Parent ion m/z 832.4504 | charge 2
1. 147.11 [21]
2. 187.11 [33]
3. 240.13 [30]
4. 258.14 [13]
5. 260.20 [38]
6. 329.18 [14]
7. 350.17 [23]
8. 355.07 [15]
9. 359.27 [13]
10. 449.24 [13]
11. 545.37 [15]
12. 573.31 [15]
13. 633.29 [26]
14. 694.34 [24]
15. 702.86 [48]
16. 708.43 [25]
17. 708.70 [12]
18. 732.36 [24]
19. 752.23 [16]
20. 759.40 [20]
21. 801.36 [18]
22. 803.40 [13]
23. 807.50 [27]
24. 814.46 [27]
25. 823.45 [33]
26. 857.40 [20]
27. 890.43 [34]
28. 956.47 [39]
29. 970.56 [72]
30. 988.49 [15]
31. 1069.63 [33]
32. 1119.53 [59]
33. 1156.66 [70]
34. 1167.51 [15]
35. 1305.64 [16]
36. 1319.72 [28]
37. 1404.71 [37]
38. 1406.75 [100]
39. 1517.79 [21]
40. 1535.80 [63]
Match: KESYSVYVYK[+58.0055]VLK (moderate, 75%)
Annotation:
1. 147.11 [21] = y1
2. 187.11 [33] = internal-SV
3. 240.13 [30] = b2-H2O
4. 258.14 [13] = b2
5. 260.20 [38] = y2
6. 329.18 [14] = none
7. 350.17 [23] = internal-YK[+58.0055]
8. 355.07 [15] = none
9. 359.27 [13] = y3
10. 449.24 [13] = internal-VYK[+58.0055]
11. 545.37 [15] = y4
12. 573.31 [15] = none
13. 633.29 [26] = none
14. 694.34 [24] = b6
15. 702.86 [48] = b11++
16. 708.43 [25] = y5
17. 708.70 [12] = none
18. 732.36 [24] = none
19. 752.23 [16] = none
20. 759.40 [20] = b12++
21. 801.36 [18] = none
22. 803.40 [13] = none
23. 807.50 [27] = y6
24. 814.46 [27] = none
25. 823.45 [33] = precursor-H2O++
26. 857.40 [20] = b7
27. 890.43 [34] = none
28. 956.47 [39] = b8
29. 970.56 [72] = y7
30. 988.49 [15] = none
31. 1069.63 [33] = y8
32. 1119.53 [59] = b9
33. 1156.66 [70] = y9
34. 1167.51 [15] = none
35. 1305.64 [16] = b10
36. 1319.72 [28] = y10
37. 1404.71 [37] = b11
38. 1406.75 [100] = y11
39. 1517.79 [21] = b12
40. 1535.80 [63] = y12

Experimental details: Sample species: Homo sapiens. Sample conditions: strain: JVM2; material: nuclear protein extract; genotype: BioID2 only (control); treatment: doxycycline 0.1 ug/mL and biotin 50 uM; time: 24 h; extract: streptavidin pull-down of biotinylated proteins. The proteins had been digested by trypsin. Spectra were acquired by HCD fragmentation; the instrument was Orbitrap Fusion Lumos.